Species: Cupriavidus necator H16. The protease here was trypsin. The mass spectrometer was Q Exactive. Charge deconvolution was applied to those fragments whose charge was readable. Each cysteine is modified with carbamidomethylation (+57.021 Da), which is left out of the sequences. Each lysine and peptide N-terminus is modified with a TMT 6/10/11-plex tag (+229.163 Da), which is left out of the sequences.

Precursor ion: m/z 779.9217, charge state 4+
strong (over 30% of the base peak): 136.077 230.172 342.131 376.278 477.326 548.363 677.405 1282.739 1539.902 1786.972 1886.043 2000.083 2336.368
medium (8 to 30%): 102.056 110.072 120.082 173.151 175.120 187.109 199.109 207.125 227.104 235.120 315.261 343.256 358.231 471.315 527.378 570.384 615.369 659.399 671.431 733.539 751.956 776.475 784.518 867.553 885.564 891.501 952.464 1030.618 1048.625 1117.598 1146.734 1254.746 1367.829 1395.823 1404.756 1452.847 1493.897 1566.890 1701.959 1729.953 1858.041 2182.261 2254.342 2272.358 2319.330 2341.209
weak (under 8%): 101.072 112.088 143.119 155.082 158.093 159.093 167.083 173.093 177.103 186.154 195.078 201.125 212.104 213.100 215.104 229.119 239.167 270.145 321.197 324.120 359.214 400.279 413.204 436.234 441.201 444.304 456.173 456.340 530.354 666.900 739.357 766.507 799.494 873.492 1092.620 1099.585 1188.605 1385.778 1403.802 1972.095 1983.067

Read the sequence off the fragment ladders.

The precursor is at m/z 779.9217, its charge is 4+, and its neutral mass is 3115.658 Da.

Start at 19.018 (water plus a proton) and follow the y series from the C-terminus:
y1 376.278: +357.260 = K(+229.16)
y2 477.326: +101.048 = T
y3 548.363: +71.037 = A
y4 677.405: +129.042 = E
y5 776.475: +99.070 = V
y6 891.501: +115.026 = D
y8 1117.598: +226.097 = a gap that may be E + P (this step gives no order)
From the final y ion to the whole peptide (MH+): 1999.07 = an unread stretch

Take a proton (1.007) as the start and read the b series from the N-terminus:
b1 358.231: +357.224 = Q with the terminal +229.16
b2 471.315: +113.084 = L/I
b3 570.384: +99.069 = V
b4 671.431: +101.047 = T
b5 784.518: +113.087 = L/I
b6 885.564: +101.046 = T
b7 1048.625: +163.061 = Y
b9 1282.739: +234.114 = a gap that may be A + Y, or F + S, or H + P (this step gives no order)
b10 1395.823: +113.084 = L/I
b11 1452.847: +57.024 = G
b12 1566.890: +114.043 = N
b13 1729.953: +163.063 = Y
b14 1786.972: +57.019 = G
b15 1886.043: +99.071 = V
b16 2000.083: +114.040 = N
b(n) 2341.209: +341.126 = an unread stretch

Result: QLVTLTY[234.114]LGNYGVN[226.097]DVEATK, incomplete where a mass is shown. Mass does not tell L from I, so L stands for either.

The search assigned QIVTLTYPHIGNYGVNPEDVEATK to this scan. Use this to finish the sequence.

- PH: calculated 234.112, observed 234.114
- PE: calculated 226.095, observed 226.097
The peptide's calculated mass is 3115.660 Da.

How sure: 99%
What each peak is: 230.172 -> intact tag, 376.278 -> y1, 2000.083 -> b16, 477.326 -> y2, 548.363 -> y3, 1786.972 -> b14, 342.131 -> int PED, 677.405 -> y4, 1886.043 -> b15, 1282.739 -> b9, 136.077 -> imm Y, 1566.890 -> b12, 885.564 -> b6, 1030.618 -> b7-H2O, 867.553 -> b6-H2O, 1729.953 -> b13, 1395.823 -> b10, 1858.041 -> a15, 671.431 -> b4, 227.104 -> int PE, 891.501 -> y6, 1048.625 -> b7, 471.315 -> b2, 570.384 -> b3, 358.231 -> b1, 199.109 -> int PE-CO, 2341.209 -> b19, 110.072 -> imm H, 1701.959 -> a13, 784.518 -> b5, 776.475 -> y5, 235.120 -> int PH, 207.125 -> int PH-CO, 1254.746 -> a9, 102.056 -> imm E, 1452.847 -> b11, 1117.598 -> y8, 187.109 -> int DV-CO, 659.399 -> y4-H2O, 1367.829 -> a10, 1983.067 -> b16-NH3, 1972.095 -> a16, 201.125 -> int VT, 456.173 -> int NPED, 212.104 -> int NP, 766.507 -> b5-H2O, 1099.585 -> y8-H2O, 873.492 -> y6-H2O, 441.201 -> int PEDV, 229.119 -> int VE, 324.120 -> int PED-H2O, 173.093 -> int AT, 155.082 -> int AT-H2O, 530.354 -> y3-H2O, 101.072 -> imm Q, 215.104 -> int DV, 239.167 -> y2++